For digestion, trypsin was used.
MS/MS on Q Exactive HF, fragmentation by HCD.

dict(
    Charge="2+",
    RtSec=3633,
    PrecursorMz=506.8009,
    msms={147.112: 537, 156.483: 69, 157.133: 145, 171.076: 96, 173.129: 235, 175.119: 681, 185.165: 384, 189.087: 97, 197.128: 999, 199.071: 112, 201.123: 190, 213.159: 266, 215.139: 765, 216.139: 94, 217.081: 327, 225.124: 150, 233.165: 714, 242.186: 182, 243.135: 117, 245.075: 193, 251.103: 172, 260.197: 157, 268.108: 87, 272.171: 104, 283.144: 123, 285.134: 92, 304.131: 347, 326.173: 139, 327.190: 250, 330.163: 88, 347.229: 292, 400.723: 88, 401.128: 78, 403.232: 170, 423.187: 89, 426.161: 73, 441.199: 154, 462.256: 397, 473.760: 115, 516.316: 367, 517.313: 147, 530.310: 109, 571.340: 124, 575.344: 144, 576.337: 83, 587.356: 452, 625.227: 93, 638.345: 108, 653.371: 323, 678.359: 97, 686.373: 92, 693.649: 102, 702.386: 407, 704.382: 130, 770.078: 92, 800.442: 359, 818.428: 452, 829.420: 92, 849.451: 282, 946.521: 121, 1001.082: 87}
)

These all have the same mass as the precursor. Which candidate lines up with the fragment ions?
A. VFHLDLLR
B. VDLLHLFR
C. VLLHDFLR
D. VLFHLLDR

Answer: D

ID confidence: confident
Peaks accounted for:
m/z 175.119: y1
m/z 185.165: a2
m/z 213.159: b2
m/z 327.190: y5^2
m/z 400.723: y6^2
m/z 403.232: y3
m/z 516.316: y4
m/z 653.371: y5
m/z 800.442: y6